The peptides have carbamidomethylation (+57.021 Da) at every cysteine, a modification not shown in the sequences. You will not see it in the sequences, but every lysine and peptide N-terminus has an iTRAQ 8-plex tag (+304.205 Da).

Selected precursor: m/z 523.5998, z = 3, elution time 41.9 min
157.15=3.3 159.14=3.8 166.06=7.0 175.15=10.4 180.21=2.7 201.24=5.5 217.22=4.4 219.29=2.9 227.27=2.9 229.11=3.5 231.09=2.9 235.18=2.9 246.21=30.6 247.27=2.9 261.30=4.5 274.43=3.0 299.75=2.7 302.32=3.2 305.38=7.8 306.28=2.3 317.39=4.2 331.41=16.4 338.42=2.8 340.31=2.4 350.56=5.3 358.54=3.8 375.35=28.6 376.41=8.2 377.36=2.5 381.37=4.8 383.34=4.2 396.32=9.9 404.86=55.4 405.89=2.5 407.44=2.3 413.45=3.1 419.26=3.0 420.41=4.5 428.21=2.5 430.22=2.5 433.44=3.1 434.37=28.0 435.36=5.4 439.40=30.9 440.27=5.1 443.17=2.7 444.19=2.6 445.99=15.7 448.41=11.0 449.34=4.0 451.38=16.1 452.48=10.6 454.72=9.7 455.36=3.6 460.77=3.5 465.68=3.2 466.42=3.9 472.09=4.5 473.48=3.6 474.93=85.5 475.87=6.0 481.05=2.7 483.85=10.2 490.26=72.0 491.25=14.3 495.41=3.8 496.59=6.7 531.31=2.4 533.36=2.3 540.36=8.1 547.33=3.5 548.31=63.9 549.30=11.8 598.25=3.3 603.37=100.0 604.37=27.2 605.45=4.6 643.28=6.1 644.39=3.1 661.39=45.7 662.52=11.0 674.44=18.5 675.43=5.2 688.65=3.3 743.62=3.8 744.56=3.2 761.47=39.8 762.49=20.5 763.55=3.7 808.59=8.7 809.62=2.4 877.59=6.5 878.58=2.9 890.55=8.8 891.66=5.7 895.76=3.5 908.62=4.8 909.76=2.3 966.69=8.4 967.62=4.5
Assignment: ENLM(ox)SALDEAR
Reliability: high
Lower-ranked matches: none close
PTMs: oxidation on M4
Calculated mass: 1567.7819 Da
Precursor error: -2.7 ppm
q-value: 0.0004
Observed mass: 1567.778 Da
Stretches of unproven order: none
Ion assignments: 175.15 y1, 246.21 y2, 331.41 b3++, 375.35 y3, 376.41 y3 isotope, 404.86 b4++, 434.37 b1, 435.36 b1 isotope, 439.40 b5-H2O++, 445.99 y8-H2O++, 448.41 b5++, 454.72 y8++, 474.93 b6-H2O++, 483.85 b6++, 490.26 y4, 491.25 y4 isotope, 540.36 b7++, 548.31 b2, 549.30 b2 isotope, 603.37 y5, 604.37 y5 isotope, 661.39 b3, 674.44 y6, 675.43 y6 isotope, 761.47 y7, 762.49 y7 isotope, 808.59 b4, 809.62 b4 isotope, 966.69 b6, 967.62 b6 isotope

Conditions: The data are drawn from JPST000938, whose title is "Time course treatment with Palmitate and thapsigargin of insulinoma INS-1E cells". In terms of species, the sample is from Rattus rattus. The sample: material: INS-1E insulinoma cells; strain: INS-1E. Proteins were digested with trypsin. Spectra were recorded on LTQ Orbitrap Velos using CID fragmentation. Expect fragment mass errors of up to 0.5 m/z.